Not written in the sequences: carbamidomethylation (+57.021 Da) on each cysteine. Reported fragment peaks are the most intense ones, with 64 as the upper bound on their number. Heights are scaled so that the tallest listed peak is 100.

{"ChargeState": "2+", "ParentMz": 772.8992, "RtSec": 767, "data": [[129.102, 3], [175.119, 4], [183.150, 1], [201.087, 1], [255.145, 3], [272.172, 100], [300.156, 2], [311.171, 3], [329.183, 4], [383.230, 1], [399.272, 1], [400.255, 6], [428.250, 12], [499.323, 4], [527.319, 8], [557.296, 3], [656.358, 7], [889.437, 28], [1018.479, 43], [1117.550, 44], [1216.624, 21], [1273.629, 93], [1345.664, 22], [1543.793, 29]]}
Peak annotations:
y1 +R 175.119
y2 +P 272.172
y9 889.437
y10 +E 1018.479
y11 +V 1117.550
y12 +V 1216.624
y13 +E 1345.664
b3 +KAE 329.183
b4 +V 428.250
b5 +V 527.319
b6 +E 656.358
b13 1273.629
y2-NH3 255.145
b3-H2O 311.171
a4 400.255
a5 499.323
int. AE 201.087
int. AEV 300.156
Top hit: KAEVVESTSGGLDPR, 99%
Mods: none; Elemental formula: C64H109N19O25; Precursor error: -0.2 ppm; Matched intensity: 91%; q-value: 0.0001; Protein: Cytochrome b6-f complex subunit petO, chloroplastic (PETO, Q9LLC6); Location: 101-115; Protein's organism: Chlamydomonas reinhardtii; Order taken from the database: K1-A2, S7-D13

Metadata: In terms of species, the sample is from Chlamydomonas reinhardtii. Conditions of this sample: material: cells, membrane-enriched pellet; treatment: control (UV-B blocked); time: 16 h; medium: High Salt Medium. The peptides come from proteins digested with trypsin. For these measurements the instrument was Q Exactive HF.